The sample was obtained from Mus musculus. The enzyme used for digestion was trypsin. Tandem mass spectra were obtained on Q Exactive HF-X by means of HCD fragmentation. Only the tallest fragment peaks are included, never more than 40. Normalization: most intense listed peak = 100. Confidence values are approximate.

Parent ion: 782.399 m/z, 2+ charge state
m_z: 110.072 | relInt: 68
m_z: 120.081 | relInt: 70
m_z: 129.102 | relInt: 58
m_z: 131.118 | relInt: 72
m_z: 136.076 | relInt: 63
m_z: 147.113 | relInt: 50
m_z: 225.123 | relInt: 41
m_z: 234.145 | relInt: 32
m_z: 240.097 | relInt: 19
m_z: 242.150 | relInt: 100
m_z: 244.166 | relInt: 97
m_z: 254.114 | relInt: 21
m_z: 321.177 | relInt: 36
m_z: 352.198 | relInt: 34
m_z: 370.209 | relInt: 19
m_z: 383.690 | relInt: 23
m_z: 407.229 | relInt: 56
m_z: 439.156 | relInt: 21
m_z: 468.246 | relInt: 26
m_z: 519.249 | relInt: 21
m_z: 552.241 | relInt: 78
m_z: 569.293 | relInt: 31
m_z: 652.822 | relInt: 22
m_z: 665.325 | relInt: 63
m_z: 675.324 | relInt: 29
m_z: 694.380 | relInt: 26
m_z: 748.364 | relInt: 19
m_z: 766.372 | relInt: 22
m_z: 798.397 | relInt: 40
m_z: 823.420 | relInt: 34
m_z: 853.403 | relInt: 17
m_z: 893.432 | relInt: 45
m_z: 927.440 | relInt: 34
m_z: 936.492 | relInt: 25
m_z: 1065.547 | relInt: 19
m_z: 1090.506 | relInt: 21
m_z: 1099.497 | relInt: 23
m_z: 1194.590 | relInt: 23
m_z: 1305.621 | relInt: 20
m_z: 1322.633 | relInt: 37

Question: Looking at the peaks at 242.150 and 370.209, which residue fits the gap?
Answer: The interval measures 128.059 and matches glutamine (Q), residue mass 128.059.

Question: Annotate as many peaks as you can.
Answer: y1 +K = 147.11, y2 +P = 244.17, y3 +Y = 407.23, y6 +TSV = 694.38, y7 +E = 823.42, y9 +EL = 1065.55, y10 +E = 1194.59, b2 +LQ = 242.15, b3 +Q = 370.21, y1-H2O = 129.10, y11-NH3 = 1305.62, y11-H2O++ = 652.82, b2-NH3 = 225.12, b3-H2O = 352.20, Y immonium = 136.08

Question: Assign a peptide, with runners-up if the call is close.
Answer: LQQEELETSVYPK (prob. 0.99)
Probable co-eluting peptide: HGDEIITSTTSNYETQTFSSK (3+), giving y2 = 234.15, y3 = 321.18, b4 = 439.16, y4 = 468.25, b5 = 552.24, y5 = 569.29, b6 = 665.33, b7 = 766.37, y7 = 798.40, b8 = 853.40, y8 = 927.44, y9 = 1090.51